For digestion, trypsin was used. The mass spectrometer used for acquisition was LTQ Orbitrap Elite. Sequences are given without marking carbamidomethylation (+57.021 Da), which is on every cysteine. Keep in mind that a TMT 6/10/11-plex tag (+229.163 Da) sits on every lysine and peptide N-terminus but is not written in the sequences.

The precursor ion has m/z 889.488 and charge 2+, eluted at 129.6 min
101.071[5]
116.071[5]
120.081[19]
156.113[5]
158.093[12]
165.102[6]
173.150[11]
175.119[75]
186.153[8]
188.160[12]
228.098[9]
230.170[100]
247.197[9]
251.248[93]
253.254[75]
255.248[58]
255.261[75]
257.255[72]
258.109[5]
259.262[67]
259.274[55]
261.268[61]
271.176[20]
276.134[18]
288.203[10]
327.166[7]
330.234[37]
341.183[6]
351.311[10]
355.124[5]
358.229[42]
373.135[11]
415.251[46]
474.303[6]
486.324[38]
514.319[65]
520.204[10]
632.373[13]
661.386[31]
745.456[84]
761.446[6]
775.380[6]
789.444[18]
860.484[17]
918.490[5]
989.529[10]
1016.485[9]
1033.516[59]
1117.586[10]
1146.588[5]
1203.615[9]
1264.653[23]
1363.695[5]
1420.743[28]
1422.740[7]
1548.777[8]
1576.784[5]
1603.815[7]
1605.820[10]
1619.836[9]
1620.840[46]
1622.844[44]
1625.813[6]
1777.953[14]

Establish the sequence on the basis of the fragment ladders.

Precursor m/z = 889.488, charge = 2+, neutral mass = 1776.961 Da.

y-ion ladder, read starting at the C-terminus, from H2O plus a proton (19.018):
y1 175.119: +156.101 = R
y2 288.203: +113.084 = L/I
y4 474.303: +186.100 = a gap (could be S + V, in either order)
y6 632.373: +158.070 = a gap (could be A + S, or G + T, in either order)
y7 745.456: +113.083 = L/I
y8 860.484: +115.028 = D
y9 989.529: +129.045 = E
y10 1117.586: +128.057 = Q
y11 1264.653: +147.067 = F
y? 1420.743: +156.090 = a gap (could be R, or G + V, in either order)
Going from the last y ion to the whole peptide (MH+): 357.23 = Q with the terminal +229.16

From the N-terminus, the b series, with one proton (1.007) as its origin:
b1 358.229: +357.222 = Q with the terminal +229.16
b2 415.251: +57.022 = G
b3 514.319: +99.068 = V
b4 661.386: +147.067 = F
b5 789.444: +128.058 = Q
b6 918.490: +129.046 = E
b7 1033.516: +115.026 = D
b9 1203.615: +170.099 = a gap (could be A + V, or G + L/I, in either order)

Between the cleavages of b 1203.615 and y 632.373, by the precursor mass: 57.01 = G
Between the cleavages of b 1203.615 and y 474.303, by the precursor mass: 101.06 = T

That gives QGVFQEDLGT<186.100>LR; these steps do not settle the rest. L stands for leucine or isoleucine, which have the same mass.

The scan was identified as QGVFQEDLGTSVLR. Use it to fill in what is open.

SV accounts for the 186.100 gap (calc. 186.100).
Calculated mass 1776.957 Da; observed 1776.961 Da.

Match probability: 99%
Peak annotations: Q immonium (101.071); F immonium (120.081); y1-NH3 (158.093); y1 (175.119); tag ion (230.170); int(QE) (258.109); y2-NH3 (271.176); int(FQ) (276.134); y2 (288.203); a1 (330.234); int(QED-H2O) (355.124); b1 (358.229); int(QED) (373.135); b2 (415.251); y4 (474.303); a3 (486.324); b3 (514.319); int(FQED) (520.204); y6 (632.373); b4 (661.386); y7 (745.456); a5 (761.446); b5 (789.444); y8 (860.484); b6 (918.490); y9 (989.529); b7-NH3 (1016.485); b7 (1033.516); y10 (1117.586); b9 (1203.615); y11 (1264.653); y13 (1420.743); precursor (1777.953)